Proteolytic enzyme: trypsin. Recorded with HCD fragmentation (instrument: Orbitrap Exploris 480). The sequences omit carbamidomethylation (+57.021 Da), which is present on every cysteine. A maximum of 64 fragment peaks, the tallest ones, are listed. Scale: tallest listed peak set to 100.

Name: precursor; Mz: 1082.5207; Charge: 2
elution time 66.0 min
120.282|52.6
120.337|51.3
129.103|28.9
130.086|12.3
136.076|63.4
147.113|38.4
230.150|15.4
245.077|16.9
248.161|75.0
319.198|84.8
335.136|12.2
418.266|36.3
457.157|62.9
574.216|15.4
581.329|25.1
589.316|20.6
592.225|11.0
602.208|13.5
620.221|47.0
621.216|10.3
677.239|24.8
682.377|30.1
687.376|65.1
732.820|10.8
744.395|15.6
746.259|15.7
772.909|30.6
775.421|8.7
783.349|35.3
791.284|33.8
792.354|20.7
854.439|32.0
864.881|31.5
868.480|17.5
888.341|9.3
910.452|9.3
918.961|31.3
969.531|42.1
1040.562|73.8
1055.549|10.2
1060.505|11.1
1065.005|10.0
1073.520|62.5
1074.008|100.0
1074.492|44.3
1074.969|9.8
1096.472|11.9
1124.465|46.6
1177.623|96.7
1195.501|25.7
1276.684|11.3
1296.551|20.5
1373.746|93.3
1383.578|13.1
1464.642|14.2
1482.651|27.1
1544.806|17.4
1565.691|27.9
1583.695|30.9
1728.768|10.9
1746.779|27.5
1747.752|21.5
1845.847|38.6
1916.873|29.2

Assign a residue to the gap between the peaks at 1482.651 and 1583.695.
The two peaks differ by 101.044; this matches threonine (T), residue mass 101.048.

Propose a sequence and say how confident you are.
- (-17.03)-QTDEYGNPVHATSVTYVATK - 99%

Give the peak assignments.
{"129.10": "y1-H2O", "130.09": "y1-NH3", "136.08": "imm Y", "147.11": "y1", "230.15": "y2-H2O", "245.08": "int DE", "248.16": "y2", "319.20": "y3", "335.14": "int YGN", "418.27": "y4", "457.16": "b4", "581.33": "y5", "589.32": "y11 2+", "592.23": "a5", "602.21": "b5-H2O", "620.22": "b5", "677.24": "b6", "682.38": "y6", "687.38": "y13 2+", "732.82": "b14-H2O 2+", "744.40": "y14 2+", "772.91": "y15 2+", "783.35": "b15-H2O 2+", "791.28": "b7", "792.35": "b15 2+", "854.44": "y16 2+", "864.88": "b16-H2O 2+", "868.48": "y8", "888.34": "b8", "910.45": "y17-NH3 2+", "918.96": "y17 2+", "969.53": "y9", "1040.56": "y10", "1074.01": "p-NH3 2+", "1096.47": "a10", "1124.47": "b10", "1177.62": "y11", "1195.50": "b11", "1276.68": "y12", "1296.55": "b12", "1373.75": "y13", "1383.58": "b13", "1464.64": "b14-H2O", "1482.65": "b14", "1544.81": "y15", "1565.69": "b15-H2O", "1583.70": "b15", "1845.85": "b17", "1916.87": "b18"}

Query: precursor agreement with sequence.
Theory gives m/z 1082.5133; the error is then +6.8 ppm.

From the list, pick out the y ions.
y1, y2, y3, y4, y5, y6, y8, y9, y10, y11, y12, y13, y14, y15, y16 and y17.

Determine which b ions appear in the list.
b4, b5, b6, b7, b8, b10, b11, b12, b13, b14, b15, b17 and b18.